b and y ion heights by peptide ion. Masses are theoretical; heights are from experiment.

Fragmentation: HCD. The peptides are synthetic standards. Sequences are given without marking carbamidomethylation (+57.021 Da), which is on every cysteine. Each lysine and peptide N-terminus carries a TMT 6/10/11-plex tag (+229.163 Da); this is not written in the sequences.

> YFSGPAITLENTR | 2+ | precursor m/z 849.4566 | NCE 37
175.119	100	y1
276.167	5	y2
390.210	19	y3
393.234	48	b1
519.252	4	y4
540.302	21	b2
627.334	15	b3
632.336	4	y5
684.355	10	b4
733.384	9	y6
781.408	2	b5
846.468	4	y7
852.445	25	b6
917.505	2	y8
965.529	11	b7
1014.558	42	y9
1066.577	8	b8
1071.579	11	y10
1158.611	15	y11
1179.661	2	b9
1305.680	19	y12
1308.704	3	b10
1422.747	1	b11
1523.794	12	b12

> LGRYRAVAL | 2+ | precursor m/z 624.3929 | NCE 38
132.102	16	y1
203.139	34	y2
343.254	35	b1
400.276	12	b2
438.274	81	b5++
453.269	6	y8++
473.793	29	b6++
523.327	50	b7++
529.346	17	y5
556.377	21	b3
558.846	100	b8++
692.409	32	y6
848.510	6	y7
905.532	20	y8

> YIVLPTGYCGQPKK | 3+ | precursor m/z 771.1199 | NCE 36
376.276	26	y1
393.234	63	b1
415.797	40	y3++
479.826	5	y4++
506.318	69	b2
508.337	13	y5++
588.352	14	y6++
605.386	100	b3
669.884	7	y7++
698.395	15	y8++
718.470	97	b4
733.534	5	y2
748.918	8	y9++
797.445	93	y10++
815.523	1	b5
830.586	63	y3
853.987	27	y11++
903.521	11	y12++
916.570	6	b6
958.645	3	y4
960.063	6	y13++
968.542	2	b13++
973.592	11	b7
1015.666	13	y5
1136.655	7	b8
1175.697	12	y6
1296.686	2	b9
1338.760	3	y7
1353.707	2	b10
1395.782	5	y8
1481.766	4	b11
1496.830	4	y9
1593.882	17	y10
1706.966	2	y11

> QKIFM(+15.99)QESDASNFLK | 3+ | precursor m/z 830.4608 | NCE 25
358.247	5	b2++
376.276	51	y1
414.789	11	b3++
488.323	10	b4++
489.360	31	y2
561.841	13	b5++
625.870	14	b6++
636.428	17	y3
690.391	37	b7++
733.908	13	b8++
750.471	25	y4
791.421	100	b9++
826.940	50	b10++
837.503	40	y5
870.456	26	b11++
908.540	39	y6
927.477	25	b12++
1001.011	39	b13++
1023.567	15	y7
1057.553	31	b14++
1066.577	8	y14++
1110.599	21	y8
1239.642	8	y9
1367.700	12	y10

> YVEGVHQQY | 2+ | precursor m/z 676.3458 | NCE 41
182.081	7	y1
393.234	22	b1
457.750	6	b6++
492.302	16	b2
521.780	5	b7++
575.257	2	y4
621.345	26	b3
678.366	100	b4
777.434	68	b5
914.493	5	b6

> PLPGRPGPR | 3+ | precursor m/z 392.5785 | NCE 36
175.119	64	y1
213.627	14	y4++
272.172	11	y2
291.677	3	y5++
327.223	6	b1
329.193	19	y3
368.714	32	y7++
375.745	19	b5++
425.256	5	y8++
426.246	100	y4
440.307	73	b2
452.782	20	b7++
594.381	14	b4
736.421	20	y7
849.505	6	y8

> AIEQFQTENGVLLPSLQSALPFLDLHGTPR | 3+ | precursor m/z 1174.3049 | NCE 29
175.119	2	y1
272.172	6	y2
301.207	2	b1
373.219	2	y3
414.291	4	b2
430.241	6	y4
543.334	4	b3
567.300	6	y5
576.812	11	y10++
633.354	4	y11++
671.393	9	b4
680.384	19	y6
795.411	8	y7
818.461	13	b5
908.495	4	y8
925.002	23	y17++
946.520	34	b6
981.544	8	y18++
1038.086	2	y19++
1047.567	9	b7
1055.563	4	y9
1152.616	100	y10
1176.610	17	b8
1265.700	19	y11
1290.653	11	b9
1336.737	11	y12
1347.674	17	b10
1423.769	25	y13
1446.743	25	b11
1551.828	15	y14
1559.827	28	b12
1664.912	4	y15
1672.911	36	b13
1673.898	21	b29++
1751.944	4	y16
1848.997	53	y17
1962.081	4	y18

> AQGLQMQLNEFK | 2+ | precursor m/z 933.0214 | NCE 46
301.207	90	b1
376.276	45	y1
429.266	73	b2
486.287	100	b3
523.344	22	y2
599.371	59	b4
652.387	7	y3
727.430	69	b5
766.430	5	y4
858.471	17	b6
879.514	3	y5
986.529	10	b7

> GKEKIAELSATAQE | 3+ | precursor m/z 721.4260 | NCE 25
148.060	27	y1
276.119	100	y2
347.156	34	y3
387.250	7	b3++
448.204	14	y4
519.241	7	y5
565.879	5	b4++
622.421	11	b5++
657.939	14	b6++
719.357	2	y7
779.003	27	b8++
822.519	27	b9++
858.037	45	b10++
908.561	61	b11++
944.080	70	b12++
1008.109	9	b13++

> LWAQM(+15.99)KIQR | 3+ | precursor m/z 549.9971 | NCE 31
175.119	5	y1
343.254	3	b1
529.334	100	b2
600.371	2	b3
616.865	2	b6++
653.369	2	y8++
673.407	2	b7++
728.429	2	b4
737.436	3	b8++

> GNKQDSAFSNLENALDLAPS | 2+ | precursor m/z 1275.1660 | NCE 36
203.103	57	y2
274.140	7	y3
287.192	3	b1
401.235	4	b2
754.399	100	b10++
758.492	6	b3
810.941	54	b11++
875.462	75	b12++
886.551	8	b4
932.484	87	b13++
968.002	62	b14++
1001.578	35	b5
1024.544	13	b15++
1082.058	88	b16++
1088.610	6	b6
1138.600	5	b17++
1159.647	10	b7
1174.118	2	b18++
1306.716	8	b8
1393.748	2	b9
1507.791	3	b10
1620.875	1	b11

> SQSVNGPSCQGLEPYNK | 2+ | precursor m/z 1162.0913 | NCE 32
317.202	7	b1
376.276	20	y1
445.261	14	b2
490.319	20	y2
532.293	20	b3
631.361	30	b4
653.382	3	y3
745.404	30	b5
750.435	100	y4
802.426	16	b6
846.914	2	y13++
879.477	18	y5
986.510	4	b8
992.561	3	y6
1049.583	16	y7
1146.541	3	b9
1177.641	4	y8
1274.600	7	b10
1331.621	3	b11
1337.672	2	y9
1444.705	5	b12
1521.757	4	y11
1573.748	13	b13
1578.778	5	y12
1692.821	3	y13

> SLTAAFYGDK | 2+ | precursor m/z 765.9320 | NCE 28
317.202	19	b1
376.276	100	y1
430.286	28	b2
491.303	5	y2
531.334	27	b3
548.324	23	y3
602.371	27	b4
673.408	31	b5
711.387	26	y4
820.477	24	b6
858.456	23	y5
929.493	20	y6
983.540	14	b7
1000.530	13	y7
1040.561	2	b8
1101.578	15	y8
1155.588	39	b9
1214.662	7	y9

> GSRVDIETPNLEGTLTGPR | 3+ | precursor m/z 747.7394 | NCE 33
175.119	8	y1
265.666	11	b3++
272.172	4	y2
315.200	2	b4++
329.193	8	y3
372.714	100	b5++
374.224	2	b2
429.256	6	b6++
430.241	10	y4
493.777	31	b7++
543.325	6	y5
544.301	16	b8++
577.812	4	y11++
592.827	4	b9++
628.336	2	y12++
629.393	1	b4
644.373	6	y6
649.849	34	b10++
701.394	42	y7
706.391	9	b11++
744.420	12	b5
770.912	11	b12++
799.423	7	b13++
830.437	31	y8
849.947	5	b14++
857.504	3	b6
906.489	2	b15++
943.521	19	y9
985.523	2	b17++
986.547	13	b7
1034.050	4	b18++
1057.564	17	y10
1087.594	7	b8
1154.616	36	y11
1255.664	9	y12
1298.690	6	b10
1384.707	6	y13
1497.791	11	y14